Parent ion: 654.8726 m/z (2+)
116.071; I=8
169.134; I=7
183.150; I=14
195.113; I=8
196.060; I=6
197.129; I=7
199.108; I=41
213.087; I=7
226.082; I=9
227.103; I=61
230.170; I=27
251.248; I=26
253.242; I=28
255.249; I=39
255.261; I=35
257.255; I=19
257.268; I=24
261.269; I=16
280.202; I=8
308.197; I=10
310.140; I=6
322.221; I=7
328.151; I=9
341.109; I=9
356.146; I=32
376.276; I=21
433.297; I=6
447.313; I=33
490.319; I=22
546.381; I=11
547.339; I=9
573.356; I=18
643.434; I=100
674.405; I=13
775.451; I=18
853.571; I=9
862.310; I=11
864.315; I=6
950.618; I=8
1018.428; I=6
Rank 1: ENDPPIPVAK[TMT6plex] (99%)
PTMs: a TMT 6/10/11-plex tag on K10
Calculated monoisotopic mass: 1307.7288 Da
Error: +1.4 ppm
Share of listed intensity explained: 32%
Cleavages seen: 6 of 9
Source protein: Protein disulfide-isomerase A4 (A0A3Q2CL01)
Precursor neutral mass: 1307.731 Da
Order taken from the database: E1-D3, P5-I6
Ion assignments: 226.082 -> b2-H2O, 230.170 -> cleaved tag, 308.197 -> int(PPI), 310.140 -> int(DPP), 341.109 -> b3-H2O, 376.276 -> y1, 447.313 -> y2, 546.381 -> y3, 643.434 -> y4, 853.571 -> y6, 950.618 -> y7

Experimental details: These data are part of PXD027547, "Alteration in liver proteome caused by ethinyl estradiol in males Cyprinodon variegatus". The material is from Cyprinodon variegatus. Conditions of this sample: run type: fraction series; material: liver; sex: male; TMT mix: 5 ethinyl estradiol 100 ng/L pools and 5 solvent control (DMSO) pools; time: 7 days exposure. The digesting enzyme was trypsin. Instrument for these spectra: LTQ Orbitrap Elite.